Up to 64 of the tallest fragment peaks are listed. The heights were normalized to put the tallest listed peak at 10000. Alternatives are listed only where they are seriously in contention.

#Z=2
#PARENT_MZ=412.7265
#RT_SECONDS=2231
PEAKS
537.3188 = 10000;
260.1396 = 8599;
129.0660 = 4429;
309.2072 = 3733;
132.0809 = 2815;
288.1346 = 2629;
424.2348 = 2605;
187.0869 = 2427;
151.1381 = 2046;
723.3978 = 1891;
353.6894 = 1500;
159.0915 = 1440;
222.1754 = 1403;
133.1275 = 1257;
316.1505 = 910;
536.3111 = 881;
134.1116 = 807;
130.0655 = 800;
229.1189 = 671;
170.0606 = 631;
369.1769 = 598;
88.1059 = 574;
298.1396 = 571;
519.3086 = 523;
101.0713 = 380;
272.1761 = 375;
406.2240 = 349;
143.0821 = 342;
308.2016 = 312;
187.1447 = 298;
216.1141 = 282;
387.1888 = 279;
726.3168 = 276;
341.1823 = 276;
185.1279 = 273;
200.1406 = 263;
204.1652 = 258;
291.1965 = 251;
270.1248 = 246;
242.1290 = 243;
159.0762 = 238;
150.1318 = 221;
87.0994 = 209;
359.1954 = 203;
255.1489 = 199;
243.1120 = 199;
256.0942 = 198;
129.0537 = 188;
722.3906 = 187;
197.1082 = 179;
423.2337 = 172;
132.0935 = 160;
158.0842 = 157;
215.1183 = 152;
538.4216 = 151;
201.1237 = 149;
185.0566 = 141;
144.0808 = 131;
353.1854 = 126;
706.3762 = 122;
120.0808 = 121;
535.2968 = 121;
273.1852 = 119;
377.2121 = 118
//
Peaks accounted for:
mz,ion
151.1381,y1 +K(+4)
222.1754,y2 +A
309.2072,y3 +S
424.2348,y4 +D
537.3188,y5 +L
723.3978,y6 +W
288.1346,b2 +TW
133.1275,y1-H2O
134.1116,y1-NH3
204.1652,y2-H2O
291.1965,y3-H2O
406.2240,y4-H2O
519.3086,y5-H2O
706.3762,y6-NH3
353.6894,y6-NH3++
270.1248,b2-H2O
260.1396,a2
159.0762,internal SA
201.1237,internal LD-CO
229.1189,internal LD
298.1396,internal LDS-H2O
316.1505,internal LDS
387.1888,internal LDSA
159.0915,immonium W
Call: TWLDSAK(+4)
Estimated probability: 0.99
PTMs: a SILAC label on K7
Molecular formula: C37H53[2H]4N9O12
Theoretical neutral mass: 823.4378 Da
Precursor mass error: +0.8 ppm
Backbone bonds with an ion: 6 of 6
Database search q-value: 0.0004
Observed mass: 823.438 Da
Order not fixed by the main ion series: none

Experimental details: Species sampled: Homo sapiens. Sample details: strain: HAP1; material: cells; dose: 5 µM; time: 4 hours; extract: diGly (ubiquitin remnant) peptide enrichment. The protease here was trypsin. Fragment spectra were generated by HCD and measured on Q Exactive Plus.